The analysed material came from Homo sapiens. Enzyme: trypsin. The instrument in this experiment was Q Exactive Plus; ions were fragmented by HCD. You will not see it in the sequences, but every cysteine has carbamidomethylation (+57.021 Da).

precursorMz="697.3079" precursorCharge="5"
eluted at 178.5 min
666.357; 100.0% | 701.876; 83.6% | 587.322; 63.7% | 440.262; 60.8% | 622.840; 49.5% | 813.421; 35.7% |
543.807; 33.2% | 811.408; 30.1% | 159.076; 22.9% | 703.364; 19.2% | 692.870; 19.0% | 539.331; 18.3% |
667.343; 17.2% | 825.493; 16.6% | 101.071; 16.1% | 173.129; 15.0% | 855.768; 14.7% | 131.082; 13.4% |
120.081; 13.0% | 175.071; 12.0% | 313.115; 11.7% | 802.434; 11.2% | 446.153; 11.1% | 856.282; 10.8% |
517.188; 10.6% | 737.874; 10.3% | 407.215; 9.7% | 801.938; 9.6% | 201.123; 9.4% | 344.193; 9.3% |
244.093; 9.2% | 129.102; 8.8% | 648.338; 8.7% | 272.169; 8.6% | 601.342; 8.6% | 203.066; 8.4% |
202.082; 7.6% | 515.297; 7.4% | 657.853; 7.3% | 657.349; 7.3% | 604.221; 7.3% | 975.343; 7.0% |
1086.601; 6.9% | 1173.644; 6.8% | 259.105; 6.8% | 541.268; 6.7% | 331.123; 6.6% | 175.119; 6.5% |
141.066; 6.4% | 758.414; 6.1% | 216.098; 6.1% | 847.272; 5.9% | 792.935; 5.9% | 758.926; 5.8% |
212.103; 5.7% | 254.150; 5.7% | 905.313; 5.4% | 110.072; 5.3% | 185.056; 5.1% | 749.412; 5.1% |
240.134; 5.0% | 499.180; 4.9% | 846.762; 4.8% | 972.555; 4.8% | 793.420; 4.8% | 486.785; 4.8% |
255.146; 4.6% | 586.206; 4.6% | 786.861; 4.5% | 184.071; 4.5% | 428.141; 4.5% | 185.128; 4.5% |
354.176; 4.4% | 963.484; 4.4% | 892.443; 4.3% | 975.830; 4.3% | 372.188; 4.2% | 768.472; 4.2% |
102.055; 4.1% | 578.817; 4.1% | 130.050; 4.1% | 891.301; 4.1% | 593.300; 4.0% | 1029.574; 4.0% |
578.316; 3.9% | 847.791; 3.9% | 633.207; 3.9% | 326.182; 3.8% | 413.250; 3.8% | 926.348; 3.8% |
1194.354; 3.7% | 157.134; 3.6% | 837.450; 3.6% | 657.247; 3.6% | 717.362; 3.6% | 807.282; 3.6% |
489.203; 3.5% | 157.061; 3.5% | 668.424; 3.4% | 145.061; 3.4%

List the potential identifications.
- DSQDASAEQS(+79.97)DHDDEVASLASASGGFGTKVPAPR: probable

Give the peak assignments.
101.071 is Q immonium | 102.055 is E immonium | 110.072 is H immonium | 120.081 is F immonium | 131.082 is int(AS-CO) | 141.066 is int(AS-H2O) | 145.061 is int(SG) | 157.134 is int(LA-CO) | 159.076 is int(AS) | 173.129 is int(SL-CO) | 175.071 is a2 | 175.119 is y1 | 184.071 is int(SGG-H2O) | 185.056 is b2-H2O | 185.128 is int(LA) | 201.123 is int(SL) | 202.082 is int(SGG) | 203.066 is b2 | 216.098 is int(SQ) | 244.093 is int(QD) | 255.146 is y2-NH3 | 272.169 is y2 | 313.115 is b3-H2O | 326.182 is y3-NH3 | 331.123 is b3 | 413.250 is y8²⁺ | 428.141 is b4-H2O | 440.262 is y4 | 446.153 is b4 | 486.785 is y9²⁺ | 499.180 is b5-H2O | 515.297 is y10²⁺ | 517.188 is b5 | 539.331 is y5 | 543.807 is y11²⁺ | 578.316 is y12-H2O²⁺ | 578.817 is y12-H2O²⁺ isotope | 586.206 is b6-H2O | 587.322 is y12²⁺ | 604.221 is b6 | 622.840 is y13²⁺ | 657.247 is b7-H2O | 657.349 is y14-H2O²⁺ | 657.853 is y14-H2O²⁺ isotope | 666.357 is y14²⁺ | 692.870 is y15-H2O²⁺ | 701.876 is y15²⁺ | 749.412 is y16-H2O²⁺ | 758.414 is y16²⁺ | 768.472 is y7 | 792.935 is y17-H2O²⁺ | 793.420 is y17-NH3²⁺ | 801.938 is y17²⁺ | 802.434 is y17²⁺ isotope | 825.493 is y8 | 837.450 is y18²⁺ | 846.762 is b15-H2O²⁺ | 855.768 is b15²⁺ | 905.313 is b16²⁺ | 972.555 is y9 | 975.343 is b18-H2O²⁺ | 975.830 is b18-NH3²⁺ | 1029.574 is y10 | 1086.601 is y11 | 1173.644 is y12

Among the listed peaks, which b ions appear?
b2, b3, b4, b5, b6, b15 and b16.

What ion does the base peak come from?
It is y14²⁺ at m/z 666.357: the last 14 residues (SASGGFGTKVPAPR), charge 2+.